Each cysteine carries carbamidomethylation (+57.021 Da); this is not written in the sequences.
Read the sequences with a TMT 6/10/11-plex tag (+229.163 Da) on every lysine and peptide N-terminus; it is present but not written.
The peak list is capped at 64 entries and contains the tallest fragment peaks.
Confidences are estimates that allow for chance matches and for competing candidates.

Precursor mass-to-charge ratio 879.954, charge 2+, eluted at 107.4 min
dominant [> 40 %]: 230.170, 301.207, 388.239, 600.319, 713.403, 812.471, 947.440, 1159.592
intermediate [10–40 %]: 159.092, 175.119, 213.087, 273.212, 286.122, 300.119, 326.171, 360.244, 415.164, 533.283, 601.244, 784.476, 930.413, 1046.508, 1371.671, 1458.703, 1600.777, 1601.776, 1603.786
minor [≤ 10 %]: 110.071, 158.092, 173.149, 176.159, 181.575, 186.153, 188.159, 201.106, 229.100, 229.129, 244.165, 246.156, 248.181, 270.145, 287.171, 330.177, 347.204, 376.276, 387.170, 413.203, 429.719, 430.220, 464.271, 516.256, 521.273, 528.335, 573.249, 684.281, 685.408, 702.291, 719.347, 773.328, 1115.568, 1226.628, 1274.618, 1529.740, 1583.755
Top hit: ASPDLVPMGEWTAR, 99%
Modifications: only the fixed ones | Elemental formula: C75[13C]4H124N19[15N]O23S | Cleavages seen: 11 of 13 | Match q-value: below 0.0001 | Organism: Mus musculus | Order taken from the database: P7-M8, G9-E10
Peak identities:
- 158.092: y(1)-NH3
- 159.092: imm. W
- 175.119: y(1)
- 201.106: int(PM-CO)
- 213.087: int(PD)
- 229.100: int(PM)
- 229.129: y(2)-NH3
- 230.170: cleaved tag
- 246.156: y(2)
- 273.212: a(1)
- 286.122: int(PMG)
- 300.119: int(SPD)
- 301.207: b(1)
- 326.171: int(PDL)
- 330.177: y(3)-NH3
- 347.204: y(3)
- 360.244: a(2)
- 388.239: b(2)
- 413.203: int(SPDL)
- 415.164: int(PMGE)
- 516.256: y(4)-NH3
- 533.283: y(4)
- 600.319: b(4)
- 601.244: int(PMGEW)
- 685.408: a(5)
- 702.291: int(PMGEWT)
- 713.403: b(5)
- 719.347: y(6)
- 784.476: a(6)
- 812.471: b(6)
- 930.413: y(8)-NH3
- 947.440: y(8)
- 1046.508: y(9)
- 1159.592: y(10)
- 1226.628: b(10)
- 1274.618: y(11)
- 1371.671: y(12)
- 1458.703: y(13)

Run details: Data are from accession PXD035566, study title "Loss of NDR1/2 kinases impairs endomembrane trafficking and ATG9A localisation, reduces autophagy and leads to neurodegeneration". Organism: Mus musculus. Sample details: strain: C57BL/6J background; material: hippocampus; time: postnatal day 20; extract: total proteome (phospho-enrichment flow-through), high-pH reversed-phase fraction; tmt mix: 5 control and 5 Ndr1/2 double knockout hippocampi; fraction: high-pH fraction 4. The digestion used trypsin. Acquisition: HCD on Orbitrap Eclipse.